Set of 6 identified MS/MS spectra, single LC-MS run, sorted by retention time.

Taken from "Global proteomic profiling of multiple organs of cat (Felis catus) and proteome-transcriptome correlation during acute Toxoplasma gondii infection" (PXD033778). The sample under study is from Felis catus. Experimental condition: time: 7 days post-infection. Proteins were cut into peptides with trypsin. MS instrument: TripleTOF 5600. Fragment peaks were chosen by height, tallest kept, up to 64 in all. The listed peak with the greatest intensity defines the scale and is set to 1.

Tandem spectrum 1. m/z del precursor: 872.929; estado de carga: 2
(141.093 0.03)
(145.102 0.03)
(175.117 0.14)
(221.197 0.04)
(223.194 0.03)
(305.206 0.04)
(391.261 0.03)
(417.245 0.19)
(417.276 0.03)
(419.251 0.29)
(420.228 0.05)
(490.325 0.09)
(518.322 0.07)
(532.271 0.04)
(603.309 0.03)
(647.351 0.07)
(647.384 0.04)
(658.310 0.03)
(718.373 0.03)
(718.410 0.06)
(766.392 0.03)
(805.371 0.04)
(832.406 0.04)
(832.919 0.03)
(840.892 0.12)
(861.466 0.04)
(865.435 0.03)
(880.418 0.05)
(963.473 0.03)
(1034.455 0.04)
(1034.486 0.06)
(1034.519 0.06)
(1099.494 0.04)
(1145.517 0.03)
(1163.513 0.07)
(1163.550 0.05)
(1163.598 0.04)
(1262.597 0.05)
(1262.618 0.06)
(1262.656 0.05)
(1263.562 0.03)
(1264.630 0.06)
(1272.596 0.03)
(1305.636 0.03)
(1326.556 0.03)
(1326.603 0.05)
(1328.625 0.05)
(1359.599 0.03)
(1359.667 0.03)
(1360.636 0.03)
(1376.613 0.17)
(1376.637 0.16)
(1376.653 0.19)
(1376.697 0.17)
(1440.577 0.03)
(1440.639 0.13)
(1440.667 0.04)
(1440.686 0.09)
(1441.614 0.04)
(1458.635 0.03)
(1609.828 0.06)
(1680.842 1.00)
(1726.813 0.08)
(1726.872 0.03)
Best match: (itraq8)-NVEAM(ox)NYADIER (99%)
Modifications: an iTRAQ 8-plex tag on the N-terminus and oxidation on M5
Explained intensity: 25%
Taxon: Felis catus
Identified fragments: 175.12 (y1); 391.26 (a1); 417.25 (y3); 419.25 (b1); 490.33 (a2); 518.32 (b2); 532.27 (y4); 603.31 (y5); 718.41 (b4); 865.44 (b5); 880.42 (y7); 1034.49 (y9-CH4SO); 1262.60 (y11-CH4SO); 1326.60 (y11); 1328.63 (b9)

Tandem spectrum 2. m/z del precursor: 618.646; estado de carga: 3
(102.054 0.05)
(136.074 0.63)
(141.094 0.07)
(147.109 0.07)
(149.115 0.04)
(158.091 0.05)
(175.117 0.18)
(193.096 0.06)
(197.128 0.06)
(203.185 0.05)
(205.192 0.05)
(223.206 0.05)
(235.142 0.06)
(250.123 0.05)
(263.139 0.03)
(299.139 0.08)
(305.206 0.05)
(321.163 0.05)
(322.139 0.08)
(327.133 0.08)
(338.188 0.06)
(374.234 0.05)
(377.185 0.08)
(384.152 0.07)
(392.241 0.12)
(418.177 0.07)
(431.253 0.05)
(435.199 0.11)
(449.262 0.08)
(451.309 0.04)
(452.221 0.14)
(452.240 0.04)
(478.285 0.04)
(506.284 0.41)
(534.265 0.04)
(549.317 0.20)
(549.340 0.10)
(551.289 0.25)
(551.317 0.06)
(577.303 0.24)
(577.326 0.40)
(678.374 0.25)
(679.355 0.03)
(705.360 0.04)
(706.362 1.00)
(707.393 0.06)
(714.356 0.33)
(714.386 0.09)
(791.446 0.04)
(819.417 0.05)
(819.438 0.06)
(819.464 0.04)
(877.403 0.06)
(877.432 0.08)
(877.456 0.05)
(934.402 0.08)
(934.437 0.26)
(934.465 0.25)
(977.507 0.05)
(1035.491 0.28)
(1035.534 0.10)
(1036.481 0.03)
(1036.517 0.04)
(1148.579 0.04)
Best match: (itraq8)-SGGAEITGYYVNYR (99%)
Modifications: an iTRAQ 8-plex tag on the N-terminus
Explained intensity: 65%
Taxon: Felis catus
Identified fragments: 102.05 (imm. E); 136.07 (imm. Y); 158.09 (y1-NH3); 175.12 (y1); 235.14 (internal YV-CO); 263.14 (internal YV); 299.14 (internal YY-CO); 322.14 (internal TGY); 327.13 (internal YY); 338.19 (y2); 384.15 (internal GYY); 392.24 (b1); 431.25 (b2-H2O); 435.20 (y3-NH3); 449.26 (b2); 452.22 (y3); 478.29 (a3); 506.28 (b3); 534.27 (y4-NH3); 551.29 (y4); 577.33 (b4); 706.36 (b5); 714.36 (y5); 819.46 (b6); 877.43 (y6); 934.44 (y7); 977.51 (b8); 1035.49 (y8); 1148.58 (y9)

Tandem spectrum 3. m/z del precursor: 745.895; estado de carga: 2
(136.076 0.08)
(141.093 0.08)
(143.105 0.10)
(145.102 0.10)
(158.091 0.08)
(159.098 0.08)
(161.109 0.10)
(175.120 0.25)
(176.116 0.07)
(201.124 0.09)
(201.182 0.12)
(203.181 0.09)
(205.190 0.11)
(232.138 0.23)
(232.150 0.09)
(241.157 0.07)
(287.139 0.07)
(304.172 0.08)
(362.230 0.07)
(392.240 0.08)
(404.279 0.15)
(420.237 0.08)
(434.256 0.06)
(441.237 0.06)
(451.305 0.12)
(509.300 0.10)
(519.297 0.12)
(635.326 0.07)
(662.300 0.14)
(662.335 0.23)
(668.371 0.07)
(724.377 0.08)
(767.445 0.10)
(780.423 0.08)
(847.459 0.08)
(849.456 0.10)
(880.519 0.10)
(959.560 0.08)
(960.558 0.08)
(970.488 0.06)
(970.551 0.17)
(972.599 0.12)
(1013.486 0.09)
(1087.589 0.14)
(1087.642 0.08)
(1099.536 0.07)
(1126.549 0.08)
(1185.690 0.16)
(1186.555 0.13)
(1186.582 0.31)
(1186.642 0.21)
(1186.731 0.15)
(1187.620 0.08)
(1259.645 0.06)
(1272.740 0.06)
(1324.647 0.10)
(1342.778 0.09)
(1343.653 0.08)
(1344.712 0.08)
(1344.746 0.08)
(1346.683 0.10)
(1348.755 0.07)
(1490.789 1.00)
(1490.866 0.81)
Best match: (itraq8)-SEFVLTYDGR (90%)
Modifications: an iTRAQ 8-plex tag on the N-terminus
Explained intensity: 12%
Taxon: Felis catus
Identified fragments: 136.08 (imm. Y); 158.09 (y1-NH3); 175.12 (y1); 232.14 (y2); 392.24 (b1); 880.52 (b5); 970.49 (y8); 1099.54 (y9); 1259.65 (b8)

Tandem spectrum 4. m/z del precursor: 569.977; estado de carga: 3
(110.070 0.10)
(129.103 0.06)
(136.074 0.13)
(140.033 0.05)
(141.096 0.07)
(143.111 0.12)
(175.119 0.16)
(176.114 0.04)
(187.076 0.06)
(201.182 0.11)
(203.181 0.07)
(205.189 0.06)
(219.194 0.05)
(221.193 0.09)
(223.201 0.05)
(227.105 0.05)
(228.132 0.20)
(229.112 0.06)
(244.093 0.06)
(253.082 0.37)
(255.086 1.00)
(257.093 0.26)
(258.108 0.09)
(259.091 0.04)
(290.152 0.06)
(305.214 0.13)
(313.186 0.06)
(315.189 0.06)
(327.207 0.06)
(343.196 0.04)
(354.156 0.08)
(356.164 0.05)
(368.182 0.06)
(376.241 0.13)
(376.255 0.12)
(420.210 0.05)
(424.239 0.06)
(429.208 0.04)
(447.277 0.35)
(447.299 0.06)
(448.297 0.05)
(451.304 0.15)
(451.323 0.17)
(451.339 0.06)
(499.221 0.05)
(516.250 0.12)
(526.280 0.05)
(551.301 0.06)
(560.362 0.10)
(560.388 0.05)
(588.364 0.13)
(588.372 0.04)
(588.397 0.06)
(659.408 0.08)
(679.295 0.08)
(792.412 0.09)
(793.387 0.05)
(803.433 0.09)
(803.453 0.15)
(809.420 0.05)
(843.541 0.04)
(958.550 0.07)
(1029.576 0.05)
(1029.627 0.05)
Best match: (itraq8)-AAIQDILYPEDR (90%)
Modifications: an iTRAQ 8-plex tag on the N-terminus
Explained intensity: 16%
Taxon: Felis catus
Identified fragments: 136.07 (imm. Y); 175.12 (y1); 305.21 (tag ion); 376.26 (b1); 499.22 (y4-NH3); 516.25 (y4); 560.36 (b3); 679.30 (y5); 803.45 (b5); 1029.63 (b7)

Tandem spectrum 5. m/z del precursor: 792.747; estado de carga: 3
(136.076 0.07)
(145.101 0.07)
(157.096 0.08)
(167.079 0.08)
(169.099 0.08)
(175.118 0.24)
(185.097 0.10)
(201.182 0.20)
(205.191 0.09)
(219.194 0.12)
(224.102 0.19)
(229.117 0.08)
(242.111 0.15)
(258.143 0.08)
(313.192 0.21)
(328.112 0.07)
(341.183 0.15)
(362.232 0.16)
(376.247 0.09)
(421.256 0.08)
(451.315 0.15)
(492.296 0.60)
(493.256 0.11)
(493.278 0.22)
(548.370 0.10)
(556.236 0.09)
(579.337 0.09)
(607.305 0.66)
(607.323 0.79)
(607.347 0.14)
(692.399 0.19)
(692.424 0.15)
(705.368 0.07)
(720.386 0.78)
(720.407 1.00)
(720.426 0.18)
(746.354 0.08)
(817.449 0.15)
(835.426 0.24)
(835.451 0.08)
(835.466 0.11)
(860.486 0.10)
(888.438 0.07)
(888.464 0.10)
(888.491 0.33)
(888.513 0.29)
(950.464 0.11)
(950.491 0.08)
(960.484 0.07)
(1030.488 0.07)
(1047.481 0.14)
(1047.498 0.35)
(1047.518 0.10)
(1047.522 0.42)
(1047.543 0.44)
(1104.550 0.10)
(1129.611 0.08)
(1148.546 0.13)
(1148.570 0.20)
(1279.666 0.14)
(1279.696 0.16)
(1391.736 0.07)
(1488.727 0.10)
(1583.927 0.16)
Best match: (itraq8)-GMNLPAPSGVTPDDLDAFVR (99%)
Modifications: an iTRAQ 8-plex tag on the N-terminus
Explained intensity: 38%
Taxon: Felis catus
Identified fragments: 175.12 (y1); 341.18 (internal PSGV); 362.23 (b1); 421.26 (y3); 492.30 (y4); 493.28 (b2); 579.34 (a3); 607.32 (b3); 720.41 (b4); 817.45 (b5); 835.43 (y7); 888.49 (b6); 950.46 (y8); 1030.49 (y9-NH3); 1047.52 (y9); 1129.61 (b9); 1148.57 (y10); 1488.73 (y14)

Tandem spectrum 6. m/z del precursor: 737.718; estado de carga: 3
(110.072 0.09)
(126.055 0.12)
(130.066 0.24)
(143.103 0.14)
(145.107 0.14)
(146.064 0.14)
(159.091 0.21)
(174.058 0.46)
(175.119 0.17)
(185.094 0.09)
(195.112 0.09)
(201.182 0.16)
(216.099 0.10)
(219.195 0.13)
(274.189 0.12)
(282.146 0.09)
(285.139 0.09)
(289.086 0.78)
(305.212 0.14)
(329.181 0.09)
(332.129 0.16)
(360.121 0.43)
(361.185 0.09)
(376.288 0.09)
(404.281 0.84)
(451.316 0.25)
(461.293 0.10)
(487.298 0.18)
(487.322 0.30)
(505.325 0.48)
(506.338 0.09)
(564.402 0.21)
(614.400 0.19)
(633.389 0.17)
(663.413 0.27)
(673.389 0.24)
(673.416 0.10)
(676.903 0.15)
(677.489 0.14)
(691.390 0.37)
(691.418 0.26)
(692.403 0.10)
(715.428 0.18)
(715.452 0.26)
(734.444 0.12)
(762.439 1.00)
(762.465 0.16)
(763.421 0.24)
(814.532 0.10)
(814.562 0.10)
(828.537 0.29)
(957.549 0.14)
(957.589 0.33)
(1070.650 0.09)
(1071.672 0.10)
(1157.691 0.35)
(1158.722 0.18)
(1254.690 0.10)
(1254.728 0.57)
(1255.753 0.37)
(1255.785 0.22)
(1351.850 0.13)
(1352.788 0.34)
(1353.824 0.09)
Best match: (ac)-MDALSEANGTFAFHLLK(itraq8) (90%)
Modifications: acetylation on the N-terminus and an iTRAQ 8-plex tag on K17
Explained intensity: 21%
Taxon: Felis catus
Identified fragments: 110.07 (imm. H); 146.06 (a1); 174.06 (b1); 274.19 (y2-NH3²⁺); 289.09 (b2); 305.21 (tag ion); 332.13 (a3); 360.12 (b3); 451.32 (y1); 564.40 (y2); 677.49 (y3); 814.53 (y4)